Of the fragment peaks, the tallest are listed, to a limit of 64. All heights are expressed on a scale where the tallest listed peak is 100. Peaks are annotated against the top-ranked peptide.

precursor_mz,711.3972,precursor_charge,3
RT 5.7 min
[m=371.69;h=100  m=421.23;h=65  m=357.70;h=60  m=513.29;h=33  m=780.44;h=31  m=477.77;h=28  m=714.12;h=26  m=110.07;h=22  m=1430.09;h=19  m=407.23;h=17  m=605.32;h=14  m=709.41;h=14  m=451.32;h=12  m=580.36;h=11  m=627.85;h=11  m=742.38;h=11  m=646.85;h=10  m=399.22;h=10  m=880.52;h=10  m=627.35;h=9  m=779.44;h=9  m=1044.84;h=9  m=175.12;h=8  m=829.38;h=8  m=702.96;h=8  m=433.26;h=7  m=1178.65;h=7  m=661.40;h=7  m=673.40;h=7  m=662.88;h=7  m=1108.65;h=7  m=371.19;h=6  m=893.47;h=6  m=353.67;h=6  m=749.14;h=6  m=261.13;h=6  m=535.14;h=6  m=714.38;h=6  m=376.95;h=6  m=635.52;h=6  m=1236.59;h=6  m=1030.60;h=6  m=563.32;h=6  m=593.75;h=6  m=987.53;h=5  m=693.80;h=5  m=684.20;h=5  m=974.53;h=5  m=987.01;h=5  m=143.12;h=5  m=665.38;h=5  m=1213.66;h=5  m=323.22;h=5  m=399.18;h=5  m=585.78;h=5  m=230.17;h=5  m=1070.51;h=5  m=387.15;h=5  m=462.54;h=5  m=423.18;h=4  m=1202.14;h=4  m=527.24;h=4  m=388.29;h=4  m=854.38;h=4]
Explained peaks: y1 = 451.32, y2 = 580.36, y3 = 709.41, y4 = 780.44, y8 = 1178.65, b3 = 605.32, b4 = 742.38, b4++ = 371.69, b5++ = 421.23, b6++ = 477.77, b7++ = 513.29, b9++ = 627.35, a4 = 714.38, internal AVEV = 399.22, Imm-H = 110.07, b9++ isotope = 627.85
Suggested sequence: (+304.21)-QDGHVLAVEVAEEK(+304.21)
Reliability: high, 99%
Other contenders: none in contention
Modifications: a TMTpro tag on the N-terminus and a TMTpro tag on K14
Chemical formula: C81[13C]14H156N20[15N]4O30
Theoretical neutral mass: 2131.1770 Da
Precursor mass error: -3.4 ppm
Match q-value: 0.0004
Neutral mass: 2131.170 Da
Residues the ladder does not order: Q1-G3, V8-E9

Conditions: organism=Homo sapiens. The sample: run type: fraction series; material: spinal cord tissue; extract: high-pH reversed-phase peptide fraction; fraction: 55. The proteins underwent trypsin digestion. The peptide ions were fragmented by HCD; the mass spectrometer was Orbitrap Astral.